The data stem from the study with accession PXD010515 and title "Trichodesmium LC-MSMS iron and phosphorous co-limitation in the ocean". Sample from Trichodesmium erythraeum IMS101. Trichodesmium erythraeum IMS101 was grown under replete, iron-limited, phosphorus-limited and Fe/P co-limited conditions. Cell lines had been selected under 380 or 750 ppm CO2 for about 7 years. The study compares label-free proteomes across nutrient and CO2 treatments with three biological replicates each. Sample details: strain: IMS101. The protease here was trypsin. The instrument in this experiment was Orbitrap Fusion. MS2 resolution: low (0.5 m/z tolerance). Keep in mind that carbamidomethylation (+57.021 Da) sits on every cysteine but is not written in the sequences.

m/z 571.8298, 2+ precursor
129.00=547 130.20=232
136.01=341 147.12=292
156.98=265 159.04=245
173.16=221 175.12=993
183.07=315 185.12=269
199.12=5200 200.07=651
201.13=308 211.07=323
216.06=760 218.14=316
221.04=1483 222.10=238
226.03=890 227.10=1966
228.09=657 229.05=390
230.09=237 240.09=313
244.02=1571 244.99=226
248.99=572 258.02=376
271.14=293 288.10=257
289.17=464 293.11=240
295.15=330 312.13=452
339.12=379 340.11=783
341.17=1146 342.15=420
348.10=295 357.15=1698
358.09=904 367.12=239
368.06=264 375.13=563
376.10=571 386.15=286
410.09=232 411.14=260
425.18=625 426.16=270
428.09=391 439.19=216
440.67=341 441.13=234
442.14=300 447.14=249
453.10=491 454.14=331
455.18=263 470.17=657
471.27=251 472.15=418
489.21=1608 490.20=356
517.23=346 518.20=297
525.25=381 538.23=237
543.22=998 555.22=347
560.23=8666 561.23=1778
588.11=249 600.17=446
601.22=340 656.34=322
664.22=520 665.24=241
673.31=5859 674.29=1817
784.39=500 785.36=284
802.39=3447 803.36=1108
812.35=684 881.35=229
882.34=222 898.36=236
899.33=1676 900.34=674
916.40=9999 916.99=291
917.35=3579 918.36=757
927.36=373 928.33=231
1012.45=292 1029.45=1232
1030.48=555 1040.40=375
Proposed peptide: LLNEIANSLR, probability 0.99
Chemical formula: C49H87N15O16
Theoretical neutral mass: 1141.6455 Da
Precursor error: -0.4 ppm
Matched intensity: 63%
Backbone bonds with an ion: 9 of 9
Taxon: Trichodesmium erythraeum
Order not shown by the fragments: none
Annotated peaks: y8+ 916.40, y5+ 560.23, y6+ 673.31, a2+ 199.12, y7+ 802.39, b2+ 227.10, y6+ M+1 674.29, y5+ M+1 561.23, y3-H2O+ 357.15, y8-NH3+ 899.33, y4+ 489.21, y9+ 1029.45, b3+ 341.17, y7+ M+1 803.36, y5-NH3+ 543.22, y1+ 175.12, y8-NH3+ M+1 900.34, b4+ 470.17, y3+ 375.13, y9+ M+1 1030.48, y7-H2O+ 784.39, b4-NH3+ 453.10, y4-NH3+ 472.15, y4+ M+1 490.20, y6-NH3+ 656.34, y2-NH3+ 271.14, y9-NH3+ 1012.45, y2+ 288.10, y8-H2O+ 898.36